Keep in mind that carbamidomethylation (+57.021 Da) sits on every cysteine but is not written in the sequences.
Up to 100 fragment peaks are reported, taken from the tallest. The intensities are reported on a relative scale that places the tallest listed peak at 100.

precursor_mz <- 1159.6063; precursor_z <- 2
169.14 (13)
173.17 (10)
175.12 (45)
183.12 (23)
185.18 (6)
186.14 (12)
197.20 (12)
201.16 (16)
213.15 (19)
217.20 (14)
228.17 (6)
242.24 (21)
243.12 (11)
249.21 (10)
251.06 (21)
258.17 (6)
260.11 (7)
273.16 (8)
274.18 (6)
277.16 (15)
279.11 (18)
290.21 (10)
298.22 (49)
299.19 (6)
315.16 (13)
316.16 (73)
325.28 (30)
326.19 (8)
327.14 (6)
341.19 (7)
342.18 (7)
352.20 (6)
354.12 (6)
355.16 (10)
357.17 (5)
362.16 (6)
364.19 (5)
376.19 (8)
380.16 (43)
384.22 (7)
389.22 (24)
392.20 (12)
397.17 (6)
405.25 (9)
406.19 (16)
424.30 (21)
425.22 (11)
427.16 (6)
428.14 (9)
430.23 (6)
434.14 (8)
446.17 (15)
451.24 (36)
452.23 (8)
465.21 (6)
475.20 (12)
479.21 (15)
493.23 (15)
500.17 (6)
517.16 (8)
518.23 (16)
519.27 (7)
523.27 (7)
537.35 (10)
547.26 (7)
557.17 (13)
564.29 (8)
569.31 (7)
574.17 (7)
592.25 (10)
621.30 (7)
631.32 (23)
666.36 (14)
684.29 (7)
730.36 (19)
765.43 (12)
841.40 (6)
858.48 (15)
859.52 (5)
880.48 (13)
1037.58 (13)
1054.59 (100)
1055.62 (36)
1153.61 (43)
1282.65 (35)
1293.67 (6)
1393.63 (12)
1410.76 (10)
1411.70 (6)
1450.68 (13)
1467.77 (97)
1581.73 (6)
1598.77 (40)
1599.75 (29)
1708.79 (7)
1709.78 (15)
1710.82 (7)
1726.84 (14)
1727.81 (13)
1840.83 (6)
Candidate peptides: {"VTDYLQMGQEVPVKVLEVDR": "confident"}
Formula: C102H168N26O33S; Explained intensity: 59%; Species: Escherichia coli
Fragment annotation: 1054.59 y9; 1467.77 y13; 316.16 b3; 298.22 b3-H2O; 175.12 y1; 1153.61 y10; 1598.77 y14; 451.24 a4; 1055.62 y9 iso1; 1282.65 y11; 1599.75 y14 iso1; 389.22 y3; 631.32 y5; 183.12 b2-H2O; 730.36 y6; 201.16 b2; 518.23 y4; 479.21 b4; 1709.78 y15-NH3; 858.48 y7; 1726.84 y15; 1450.68 y13-NH3; 880.48 a8; 1727.81 y15 iso1; 1037.58 y9-NH3; 592.25 b5; 290.21 y2; 173.17 a2; 1410.76 y12; 564.29 a5; 273.16 y2-NH3; 574.17 b5-H2O; 519.27 y4 iso1; 1708.79 y15-H2O; 1710.82 y15-NH3 iso1; 1581.73 y14-NH3; 1411.70 y12 iso1; 500.17 y4-H2O; 841.40 y7-NH3; 859.52 y7 iso1

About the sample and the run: The biological material was derived from Escherichia coli. The sample: material: cells. The sample was digested using trypsin. Data acquired on Orbitrap Fusion Lumos. Fragments were measured at unit resolution, so match them within 0.5 m/z.